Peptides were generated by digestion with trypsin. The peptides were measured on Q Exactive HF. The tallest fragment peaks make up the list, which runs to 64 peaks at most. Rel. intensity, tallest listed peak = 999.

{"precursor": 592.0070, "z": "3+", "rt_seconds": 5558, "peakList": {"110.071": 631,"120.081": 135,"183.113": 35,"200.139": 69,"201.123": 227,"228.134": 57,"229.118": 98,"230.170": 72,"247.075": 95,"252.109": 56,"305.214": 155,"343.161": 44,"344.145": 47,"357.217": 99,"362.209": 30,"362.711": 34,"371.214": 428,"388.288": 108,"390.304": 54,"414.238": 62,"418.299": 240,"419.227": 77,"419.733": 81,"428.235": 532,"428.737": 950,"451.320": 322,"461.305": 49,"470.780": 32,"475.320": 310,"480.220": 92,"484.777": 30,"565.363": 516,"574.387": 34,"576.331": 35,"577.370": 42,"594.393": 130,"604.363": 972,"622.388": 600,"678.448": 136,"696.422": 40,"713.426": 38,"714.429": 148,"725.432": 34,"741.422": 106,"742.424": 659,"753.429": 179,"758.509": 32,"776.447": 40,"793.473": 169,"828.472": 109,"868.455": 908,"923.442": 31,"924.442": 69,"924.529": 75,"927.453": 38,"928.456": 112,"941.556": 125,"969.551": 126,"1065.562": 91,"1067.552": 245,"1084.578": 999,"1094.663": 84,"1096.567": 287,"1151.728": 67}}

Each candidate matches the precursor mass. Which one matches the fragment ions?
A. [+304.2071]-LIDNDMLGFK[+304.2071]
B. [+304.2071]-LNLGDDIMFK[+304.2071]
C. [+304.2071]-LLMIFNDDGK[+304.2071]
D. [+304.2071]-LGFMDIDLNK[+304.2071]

D, namely [+304.2071]-LGFMDIDLNK[+304.2071]. Matched b and y ion counts: 2 for A, 2 for B, 2 for C and 10 for D.

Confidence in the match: 0.99
Peaks accounted for:
y1 451.320
y2 565.363
y3 678.448
y4 793.473
b1 418.299
b2 475.320
b3 622.388
b4 753.429
b5 868.455
b7 1096.567
y4-NH3 776.447
a1 390.304
a3 594.393
a4 725.432
DLN internal 343.161
DID internal 344.145
imm(F) 120.081
whole tag 305.214